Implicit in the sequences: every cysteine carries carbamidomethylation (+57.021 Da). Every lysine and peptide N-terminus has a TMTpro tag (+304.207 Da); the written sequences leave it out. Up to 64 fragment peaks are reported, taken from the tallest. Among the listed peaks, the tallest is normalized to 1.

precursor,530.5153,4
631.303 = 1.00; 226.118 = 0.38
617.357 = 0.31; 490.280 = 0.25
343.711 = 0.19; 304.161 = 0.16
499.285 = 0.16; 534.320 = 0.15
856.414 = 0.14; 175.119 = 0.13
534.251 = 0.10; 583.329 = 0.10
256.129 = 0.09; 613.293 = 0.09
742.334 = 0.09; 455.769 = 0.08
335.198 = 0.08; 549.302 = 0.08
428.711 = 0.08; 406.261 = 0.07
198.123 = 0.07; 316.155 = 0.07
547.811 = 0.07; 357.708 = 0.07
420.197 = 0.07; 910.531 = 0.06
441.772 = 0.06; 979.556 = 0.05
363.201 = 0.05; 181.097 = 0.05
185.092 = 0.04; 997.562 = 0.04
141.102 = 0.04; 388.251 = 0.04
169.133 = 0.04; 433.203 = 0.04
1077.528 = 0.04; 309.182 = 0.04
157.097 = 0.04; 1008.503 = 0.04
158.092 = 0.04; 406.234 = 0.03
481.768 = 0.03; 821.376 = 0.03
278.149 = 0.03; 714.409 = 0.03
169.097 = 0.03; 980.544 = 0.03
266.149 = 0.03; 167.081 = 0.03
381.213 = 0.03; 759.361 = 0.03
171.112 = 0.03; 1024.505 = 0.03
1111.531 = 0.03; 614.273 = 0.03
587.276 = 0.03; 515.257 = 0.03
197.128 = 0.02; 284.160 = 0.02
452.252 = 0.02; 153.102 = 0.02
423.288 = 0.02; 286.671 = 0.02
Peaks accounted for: 175.119 -> y1, 304.161 -> y2, 433.203 -> y3, 534.251 -> y4, 631.303 -> y5, 316.155 -> y5++, 759.361 -> y6, 856.414 -> y7, 428.711 -> y7++, 1024.505 -> y9, 1111.531 -> y10, 406.261 -> b1, 534.320 -> b2, 1008.503 -> b6, 158.092 -> y1-NH3, 613.293 -> y5-H2O, 614.273 -> y5-NH3, 742.334 -> y6-NH3, 420.197 -> y7-NH3++, 617.357 -> b3-H3PO4, 714.409 -> b4-H3PO4, 910.531 -> b6-H3PO4, 997.562 -> b7-H3PO4, 1077.528 -> b7-H2O, 141.102 -> int(PA-CO), 157.097 -> int(SP-CO), 167.081 -> int(SP-H2O), 169.097 -> int(PA), 169.133 -> int(PV-CO), 185.092 -> int(SP), 197.128 -> int(PV), 198.123 -> int(PQ-CO), 226.118 -> int(PQ), 256.129 -> int(SPA), 266.149 -> int(PAP), 284.160 -> int(PVS), 381.213 -> int(PPVS), 452.252 -> int(PVSPA), 549.302 -> int(PPVSPA)
Candidate: TQT(ph)PPVSPAPQPTEER [confident]
Chemical formula: C82[13C]7H145N22[15N]2O33P
Calculated monoisotopic mass: 2118.0319 Da
Error: +0.1 ppm
Matched intensity: 71%
Neutral mass: 2118.032 Da

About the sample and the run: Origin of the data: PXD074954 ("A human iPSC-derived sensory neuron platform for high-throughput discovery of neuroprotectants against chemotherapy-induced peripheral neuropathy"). Sample from Homo sapiens. Sample conditions: run type: fraction series; extract: Fe-NTA phosphopeptide enrichment; fraction: 7. The sample was digested using trypsin. Instrument: Orbitrap Ascend; fragmentation: HCD.